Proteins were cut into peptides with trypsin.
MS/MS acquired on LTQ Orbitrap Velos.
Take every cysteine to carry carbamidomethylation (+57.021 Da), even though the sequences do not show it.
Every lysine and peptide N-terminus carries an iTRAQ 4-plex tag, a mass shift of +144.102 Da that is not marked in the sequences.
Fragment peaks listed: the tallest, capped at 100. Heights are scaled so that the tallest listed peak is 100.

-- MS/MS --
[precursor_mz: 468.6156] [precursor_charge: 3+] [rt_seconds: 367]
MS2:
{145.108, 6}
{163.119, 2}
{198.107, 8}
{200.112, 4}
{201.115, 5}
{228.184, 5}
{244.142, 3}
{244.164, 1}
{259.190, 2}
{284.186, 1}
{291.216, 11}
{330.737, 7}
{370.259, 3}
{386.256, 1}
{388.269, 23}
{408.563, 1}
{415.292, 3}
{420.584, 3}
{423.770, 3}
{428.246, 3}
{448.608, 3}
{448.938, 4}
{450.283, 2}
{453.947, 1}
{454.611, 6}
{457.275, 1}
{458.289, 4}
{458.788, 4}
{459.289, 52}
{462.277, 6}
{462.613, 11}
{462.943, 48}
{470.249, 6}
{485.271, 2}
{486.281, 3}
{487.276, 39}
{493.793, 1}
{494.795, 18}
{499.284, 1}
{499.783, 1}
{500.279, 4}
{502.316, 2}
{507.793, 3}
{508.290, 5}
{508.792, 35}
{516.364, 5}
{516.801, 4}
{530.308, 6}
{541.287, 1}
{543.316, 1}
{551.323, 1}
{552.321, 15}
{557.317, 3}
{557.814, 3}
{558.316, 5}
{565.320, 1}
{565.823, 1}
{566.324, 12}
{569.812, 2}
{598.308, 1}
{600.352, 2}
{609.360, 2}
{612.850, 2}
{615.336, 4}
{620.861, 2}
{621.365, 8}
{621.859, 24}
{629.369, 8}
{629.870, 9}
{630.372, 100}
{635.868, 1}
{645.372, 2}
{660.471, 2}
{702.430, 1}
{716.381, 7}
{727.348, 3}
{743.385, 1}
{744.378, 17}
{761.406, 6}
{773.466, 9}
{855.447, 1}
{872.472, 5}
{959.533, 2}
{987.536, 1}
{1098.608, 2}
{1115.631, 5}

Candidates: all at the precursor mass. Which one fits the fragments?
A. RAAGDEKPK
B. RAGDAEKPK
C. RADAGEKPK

Choose C, RADAGEKPK.

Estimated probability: 99%
What each peak is: whole tag 145.108, b3 2+ 244.142, y1 291.216, y3 2+ 330.737, y2-H2O 370.259, y4-H2O 2+ 386.256, y2 388.269, y5 2+ 423.770, y6-H2O 2+ 450.283, y6 2+ 459.289, precursor-H2O 3+ 462.613, precursor-NH3 3+ 462.943, b3-NH3 470.249, b3 487.276, b7-H2O 2+ 499.783, b7-NH3 2+ 500.279, y7-H2O 2+ 507.793, y7-NH3 2+ 508.290, b7 2+ 508.792, y7 2+ 516.801, internal AGEK 530.308, b4-NH3 541.287, y8-H2O 2+ 543.316, y8 2+ 552.321, b8 2+ 557.317, b8 2+ iso1 557.814, b4 558.316, b5-NH3 598.308, b5 615.336, y3 660.471, precursor 2+ 702.430, a6 716.381, b6-NH3 727.348, b6 744.378